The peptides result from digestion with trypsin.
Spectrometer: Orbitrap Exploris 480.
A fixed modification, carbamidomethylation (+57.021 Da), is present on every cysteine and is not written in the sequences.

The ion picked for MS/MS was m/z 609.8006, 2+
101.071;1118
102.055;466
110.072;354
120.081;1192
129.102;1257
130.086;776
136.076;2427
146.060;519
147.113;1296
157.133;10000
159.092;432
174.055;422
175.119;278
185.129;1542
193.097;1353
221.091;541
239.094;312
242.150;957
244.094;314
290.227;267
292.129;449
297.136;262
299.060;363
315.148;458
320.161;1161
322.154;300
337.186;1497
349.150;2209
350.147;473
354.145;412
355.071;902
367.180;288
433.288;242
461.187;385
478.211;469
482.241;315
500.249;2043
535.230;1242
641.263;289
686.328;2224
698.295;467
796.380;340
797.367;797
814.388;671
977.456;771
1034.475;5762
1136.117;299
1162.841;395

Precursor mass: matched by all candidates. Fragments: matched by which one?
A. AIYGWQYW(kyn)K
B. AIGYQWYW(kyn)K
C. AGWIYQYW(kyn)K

B; AIGYQWYW(kyn)K.

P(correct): 0.90
Identified fragments: Imm-Q = 101.071, y(1)-H2O = 129.102, y(1)-NH3 = 130.086, Imm-Y = 136.076, y(1) = 147.113, a(2) = 157.133, Imm-W = 159.092, b(2) = 185.129, int GY-CO = 193.097, int GY = 221.091, b(3) = 242.150, int YQ = 292.129, int QW = 315.148, y(2)-NH3 = 320.161, int WY-CO = 322.154, y(2) = 337.186, int GYQ = 349.150, int WY = 350.147, int YW(kyn) = 354.145, int YQW = 478.211, y(3)-H2O = 482.241, y(3) = 500.249, int GYQW = 535.230, y(4) = 686.328, y(5)-NH3 = 797.367, y(5) = 814.388, y(6) = 977.456, y(7) = 1034.475